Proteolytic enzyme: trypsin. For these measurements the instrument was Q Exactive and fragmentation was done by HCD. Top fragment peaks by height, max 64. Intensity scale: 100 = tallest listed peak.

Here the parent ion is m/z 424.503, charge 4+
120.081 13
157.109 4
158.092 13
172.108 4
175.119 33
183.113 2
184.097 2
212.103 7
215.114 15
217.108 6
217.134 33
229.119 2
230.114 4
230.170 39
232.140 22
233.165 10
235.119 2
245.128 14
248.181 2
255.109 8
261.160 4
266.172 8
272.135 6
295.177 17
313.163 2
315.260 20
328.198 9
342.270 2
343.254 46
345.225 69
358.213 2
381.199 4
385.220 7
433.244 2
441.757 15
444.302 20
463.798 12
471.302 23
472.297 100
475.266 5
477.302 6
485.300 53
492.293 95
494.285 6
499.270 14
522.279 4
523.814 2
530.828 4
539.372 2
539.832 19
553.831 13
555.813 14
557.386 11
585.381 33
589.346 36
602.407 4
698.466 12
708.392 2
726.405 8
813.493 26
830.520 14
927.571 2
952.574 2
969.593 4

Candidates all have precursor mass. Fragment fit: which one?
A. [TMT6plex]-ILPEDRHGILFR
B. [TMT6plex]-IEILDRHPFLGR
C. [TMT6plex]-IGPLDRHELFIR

B.

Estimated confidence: very high
Peak annotations:
120.081 → Imm-F
157.109 → y1-H2O
158.092 → y1-NH3
175.119 → y1
215.114 → y2-NH3
217.134 → PF-CO internal
229.119 → LD internal
230.170 → cleaved tag
232.140 → y2
233.165 → FL-CO internal
235.119 → HP internal
245.128 → PF internal
261.160 → FL internal
272.135 → DR internal
295.177 → y5++
315.260 → a1
328.198 → y3-NH3
343.254 → b1
345.225 → y3
358.213 → PFL internal
385.220 → LDR internal
433.244 → y7-NH3++
441.757 → y7++
444.302 → a2
472.297 → b2
475.266 → y4-NH3
485.300 → b6++
492.293 → y4
499.270 → y8++
522.279 → LDRH internal
553.831 → b7++
555.813 → y9++
557.386 → a3
585.381 → b3
589.346 → y5
698.466 → b4
726.405 → y6
813.493 → b5
952.574 → b6-NH3
969.593 → b6